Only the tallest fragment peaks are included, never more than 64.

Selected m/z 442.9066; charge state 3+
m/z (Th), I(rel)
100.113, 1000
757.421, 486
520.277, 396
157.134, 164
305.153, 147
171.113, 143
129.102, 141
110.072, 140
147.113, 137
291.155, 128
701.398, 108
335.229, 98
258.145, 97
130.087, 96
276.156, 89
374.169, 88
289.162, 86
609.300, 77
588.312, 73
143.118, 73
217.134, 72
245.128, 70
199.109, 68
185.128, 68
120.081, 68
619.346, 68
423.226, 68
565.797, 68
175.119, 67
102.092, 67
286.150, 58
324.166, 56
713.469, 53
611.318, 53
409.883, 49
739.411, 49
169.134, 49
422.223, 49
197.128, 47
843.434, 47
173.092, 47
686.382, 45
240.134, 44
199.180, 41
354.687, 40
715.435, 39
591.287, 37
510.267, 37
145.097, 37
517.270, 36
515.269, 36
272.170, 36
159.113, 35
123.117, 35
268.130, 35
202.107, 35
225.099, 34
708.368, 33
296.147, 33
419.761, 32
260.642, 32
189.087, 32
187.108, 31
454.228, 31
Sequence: VPTSVSHVPFEK
Confidence: very strong, 99%
Other possibilities: none
Chemical formula: C61H95N15O18
Explained intensity: 34%
Backbone bonds with an ion: 9 of 11
Source protein: E1 ubiquitin-activating enzyme (uba-1, Q27481)
Taxon: Caenorhabditis elegans
Neutral mass: 1325.698 Da
Peak identities:
mz,ion
520.277,y4
129.102,y1-H2O
110.072,imm(H)
147.113,y1
258.145,y2-H2O
130.087,y1-NH3
276.156,y2
374.169,int. PFE
609.300,int. PTSVSH
120.081,imm(F)
619.346,y5
423.226,y3
565.797,y10++
324.166,int. VSH
409.883,y11+++
169.134,a2
422.223,y7++
197.128,b2
843.434,y7
354.687,b7++
515.269,y9++
708.368,b7
260.642,y4++

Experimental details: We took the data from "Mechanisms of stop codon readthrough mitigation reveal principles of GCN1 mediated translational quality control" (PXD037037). The study covers Caenorhabditis elegans and Homo sapiens. The peptides result from digestion with trypsin. Peptides were fragmented with HCD and the spectra were recorded on Q Exactive HF.